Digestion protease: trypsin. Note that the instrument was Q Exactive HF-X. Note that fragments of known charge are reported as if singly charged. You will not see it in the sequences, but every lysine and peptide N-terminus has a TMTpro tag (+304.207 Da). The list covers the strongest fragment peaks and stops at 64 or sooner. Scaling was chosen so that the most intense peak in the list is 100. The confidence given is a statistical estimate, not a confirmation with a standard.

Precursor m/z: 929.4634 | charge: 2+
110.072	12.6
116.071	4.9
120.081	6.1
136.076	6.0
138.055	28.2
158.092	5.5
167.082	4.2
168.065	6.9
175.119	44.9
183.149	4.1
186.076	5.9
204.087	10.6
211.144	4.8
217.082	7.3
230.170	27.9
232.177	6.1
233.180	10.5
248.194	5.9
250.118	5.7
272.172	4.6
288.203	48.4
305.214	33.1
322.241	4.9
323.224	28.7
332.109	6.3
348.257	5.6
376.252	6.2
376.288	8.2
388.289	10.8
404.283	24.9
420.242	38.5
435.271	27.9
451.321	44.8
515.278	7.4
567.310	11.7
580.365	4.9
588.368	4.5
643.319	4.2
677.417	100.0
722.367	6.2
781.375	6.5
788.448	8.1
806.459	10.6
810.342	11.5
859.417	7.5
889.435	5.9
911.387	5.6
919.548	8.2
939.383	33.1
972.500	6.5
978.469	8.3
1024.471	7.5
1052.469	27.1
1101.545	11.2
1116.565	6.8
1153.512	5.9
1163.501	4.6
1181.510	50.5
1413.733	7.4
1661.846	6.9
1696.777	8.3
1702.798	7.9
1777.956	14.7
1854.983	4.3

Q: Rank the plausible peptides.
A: {"DFY(+79.97)ELEPEK": "99%"}

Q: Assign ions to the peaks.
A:
- 451.321: y1
- 580.365: y2
- 677.417: y3
- 806.459: y4
- 919.548: y5
- 420.242: b1
- 567.310: b2
- 810.342: b3
- 939.383: b4
- 1052.469: b5
- 1181.510: b6
- 788.448: y4-H2O
- 1163.501: b6-H2O
- 911.387: a4
- 1024.471: a5
- 1153.512: a6
- 120.081: imm. F
- 136.076: imm. Y
- 305.214: intact tag

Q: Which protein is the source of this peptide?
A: Glycogen phosphorylase, brain form (PYGB, P11216), residues 471 to 479.